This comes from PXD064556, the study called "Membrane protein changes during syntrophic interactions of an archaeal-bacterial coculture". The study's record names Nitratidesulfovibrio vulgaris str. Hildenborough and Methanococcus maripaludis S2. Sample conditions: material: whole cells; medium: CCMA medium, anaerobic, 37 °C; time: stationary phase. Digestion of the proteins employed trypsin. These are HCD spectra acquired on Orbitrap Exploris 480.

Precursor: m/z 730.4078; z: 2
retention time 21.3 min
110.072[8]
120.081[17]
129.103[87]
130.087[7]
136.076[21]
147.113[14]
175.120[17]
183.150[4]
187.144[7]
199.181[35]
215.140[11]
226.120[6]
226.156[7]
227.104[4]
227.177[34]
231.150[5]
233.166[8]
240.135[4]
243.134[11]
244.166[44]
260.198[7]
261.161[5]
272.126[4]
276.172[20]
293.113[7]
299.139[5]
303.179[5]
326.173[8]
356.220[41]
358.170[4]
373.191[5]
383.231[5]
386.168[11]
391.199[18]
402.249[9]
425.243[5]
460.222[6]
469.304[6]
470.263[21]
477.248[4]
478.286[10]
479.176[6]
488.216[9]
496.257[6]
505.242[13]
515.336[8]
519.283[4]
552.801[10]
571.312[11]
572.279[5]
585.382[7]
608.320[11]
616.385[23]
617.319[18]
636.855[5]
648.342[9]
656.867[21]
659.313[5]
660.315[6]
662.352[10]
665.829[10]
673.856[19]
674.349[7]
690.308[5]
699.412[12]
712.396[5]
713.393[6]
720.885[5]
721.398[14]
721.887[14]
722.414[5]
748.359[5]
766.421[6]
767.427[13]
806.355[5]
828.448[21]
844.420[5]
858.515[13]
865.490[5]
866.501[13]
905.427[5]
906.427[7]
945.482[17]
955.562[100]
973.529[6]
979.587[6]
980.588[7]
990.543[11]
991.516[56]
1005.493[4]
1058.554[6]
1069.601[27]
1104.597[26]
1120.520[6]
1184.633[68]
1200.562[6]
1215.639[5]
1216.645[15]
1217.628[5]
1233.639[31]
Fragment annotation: 147.113 y1, 244.166 y2, 470.263 y4, 571.312 y5, 699.412 y6, 828.448 y7, 991.516 y8, 496.257 y8 2+, 1104.597 y9, 552.801 y9 2+, 1233.639 y10, 617.319 y10 2+, 227.177 b2, 356.220 b3, 469.304 b4, 990.543 b8, 1216.645 b10, 129.103 y1-H2O, 130.087 y1-NH3, 226.156 y2-H2O, 1215.639 y10-H2O, 608.320 y10-H2O 2+, 973.529 b8-NH3, 1069.601 b9-H2O, 648.342 b11-H2O 2+, 199.181 a2, 721.398 precursor-H2O 2+, 721.887 precursor-NH3 2+, 215.140 internal-LE-CO, 227.104 internal-PE, 243.134 internal-LE, 293.113 internal-YE, 519.283 internal-LEIY, 136.076 imm(Y)
Candidates: {"LLEIYEKTPEPK": "99%"}
Mods: none; Molecular formula: C68H110N14O21; Theoretical neutral mass: 1458.7970 Da; Mass error: +2.8 ppm; Matched intensity: 49%; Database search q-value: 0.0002; Protein: Energy conserving hydrogenase A small subunit (ehaN, Q6LX91); Organism: Methanococcus maripaludis; Measured neutral mass: 1458.801 Da